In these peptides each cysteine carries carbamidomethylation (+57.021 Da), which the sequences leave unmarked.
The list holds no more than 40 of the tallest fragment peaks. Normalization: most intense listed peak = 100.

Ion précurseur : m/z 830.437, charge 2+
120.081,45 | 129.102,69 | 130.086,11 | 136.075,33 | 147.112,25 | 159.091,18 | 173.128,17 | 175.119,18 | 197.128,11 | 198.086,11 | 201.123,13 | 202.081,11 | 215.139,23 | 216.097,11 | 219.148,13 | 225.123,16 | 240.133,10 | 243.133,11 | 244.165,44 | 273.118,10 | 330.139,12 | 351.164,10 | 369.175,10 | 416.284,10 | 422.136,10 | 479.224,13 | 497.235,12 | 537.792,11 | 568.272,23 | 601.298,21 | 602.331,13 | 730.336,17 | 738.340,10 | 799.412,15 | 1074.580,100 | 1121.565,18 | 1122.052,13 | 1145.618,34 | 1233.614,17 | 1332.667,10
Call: ELGSQAPEFVADAVVK [very likely]
PTMs: none | Explained intensity: 54% | Bonds covered: 5 of 15 | Protein match: Uncharacterized protein (A0A7M7PW38) | Taxon: Nasonia vitripennis
Peak identities: y1 (147.112), y4 (416.284), y10 (1074.580), y10++ (537.792), y11 (1145.618), b2 (243.133), y1-H2O (129.102), y1-NH3 (130.086), b2-H2O (225.123), b4-H2O (369.175), b5-H2O (497.235), b6-H2O (568.272), a2 (215.139), internal SQ-H2O (198.086), internal SQ (216.097), internal GSQ (273.118), imm F (120.081)

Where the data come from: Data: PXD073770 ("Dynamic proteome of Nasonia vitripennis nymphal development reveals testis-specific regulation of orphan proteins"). The sample under study is from Nasonia vitripennis. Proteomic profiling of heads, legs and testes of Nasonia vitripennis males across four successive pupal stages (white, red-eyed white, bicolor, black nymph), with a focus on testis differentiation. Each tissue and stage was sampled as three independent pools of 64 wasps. Digest: trypsin. Instrument = Q Exactive HF.